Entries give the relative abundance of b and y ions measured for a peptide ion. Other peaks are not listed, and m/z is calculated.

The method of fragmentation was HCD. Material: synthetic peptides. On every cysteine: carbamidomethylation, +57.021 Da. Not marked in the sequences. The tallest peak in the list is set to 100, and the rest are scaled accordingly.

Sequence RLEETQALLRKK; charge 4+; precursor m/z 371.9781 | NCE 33
147.113	35	y1+
270.192	100	b2+
272.700	6	y4++
275.208	15	y2+
329.242	16	y5++
364.761	35	y6++
399.235	100	b3+
428.790	5	y7++
431.309	20	y3+
479.314	12	y8++
528.278	54	b4+
544.393	64	y4+
629.325	10	b5+
657.477	37	y5+
728.514	40	y6+
856.573	5	y7+

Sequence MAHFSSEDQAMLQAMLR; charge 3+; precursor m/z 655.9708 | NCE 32
175.119	25	y1+
203.085	4	b2+
288.203	13	y2+
309.673	2	y5++
331.142	3	b6++
340.144	18	b3+
366.215	4	y6++
395.663	3	b7++
419.243	19	y3+
431.736	2	y7++
453.177	21	b8++
487.212	12	b4+
490.281	62	y4+
517.206	25	b9++
552.724	20	b10++
574.244	8	b5+
618.339	94	y5+
661.276	7	b6+
731.423	100	y6+
774.334	4	b14++
790.319	17	b7+
862.464	65	y7+
905.346	30	b8+
933.501	34	y8+
1033.404	25	b9+
1104.442	45	b10+
1235.482	16	b11+
1348.566	2	b12+

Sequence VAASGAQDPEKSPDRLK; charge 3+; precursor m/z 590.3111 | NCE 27
171.113	34	b2+
242.150	8	b3+
329.182	2	b4+
416.298	1	y3+
535.304	8	y9++
592.817	1	y10++
628.378	2	y5+
656.846	3	y11++
692.365	5	y12++
715.410	2	y6+
720.876	27	y13++
764.392	45	y14++
799.910	100	y15++
835.429	35	y16++
1069.600	4	y9+